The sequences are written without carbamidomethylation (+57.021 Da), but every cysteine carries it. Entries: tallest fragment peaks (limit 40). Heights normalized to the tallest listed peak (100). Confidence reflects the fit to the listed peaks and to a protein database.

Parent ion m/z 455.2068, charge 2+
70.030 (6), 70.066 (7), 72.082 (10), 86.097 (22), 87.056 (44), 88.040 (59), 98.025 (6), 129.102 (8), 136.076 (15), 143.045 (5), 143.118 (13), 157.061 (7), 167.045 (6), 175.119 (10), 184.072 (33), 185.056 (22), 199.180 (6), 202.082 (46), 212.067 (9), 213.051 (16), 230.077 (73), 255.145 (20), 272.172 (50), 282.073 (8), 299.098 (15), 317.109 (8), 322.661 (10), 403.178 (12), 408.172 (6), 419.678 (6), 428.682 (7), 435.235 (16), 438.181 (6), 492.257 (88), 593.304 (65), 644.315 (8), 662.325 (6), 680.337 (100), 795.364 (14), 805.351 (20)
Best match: NDSTGYPR
Assignment confidence: 0.99
Calculated mass: 908.3988 Da; Backbone bonds with an ion: 7 of 7; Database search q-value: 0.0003; Protein match: m7GpppN-mRNA hydrolase (DCP2, P53550); Protein positions: 834-841
Assigned peaks:
m/z 175.12: y_1
m/z 272.17: y_2
m/z 435.24: y_3
m/z 492.26: y_4
m/z 593.30: y_5
m/z 680.34: y_6
m/z 795.36: y_7
m/z 230.08: b_2
m/z 317.11: b_3
m/z 255.15: y_2-NH3
m/z 662.33: y_6-H2O
m/z 212.07: b_2-H2O
m/z 213.05: b_2-NH3
m/z 299.10: b_3-H2O
m/z 87.06: a_1
m/z 202.08: a_2
m/z 70.07: imm P
m/z 88.04: imm D
m/z 136.08: imm Y

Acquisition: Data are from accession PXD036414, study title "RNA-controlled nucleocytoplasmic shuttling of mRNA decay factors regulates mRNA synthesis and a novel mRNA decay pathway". The sample comes from Saccharomyces cerevisiae. Recorded for this sample: treatment: anti-FLAG pull-down (bait Xrn1-FLAG); extract: SDS-PAGE in-gel tryptic digest. Proteolytic enzyme: trypsin. Run on Q Exactive, fragmented with HCD.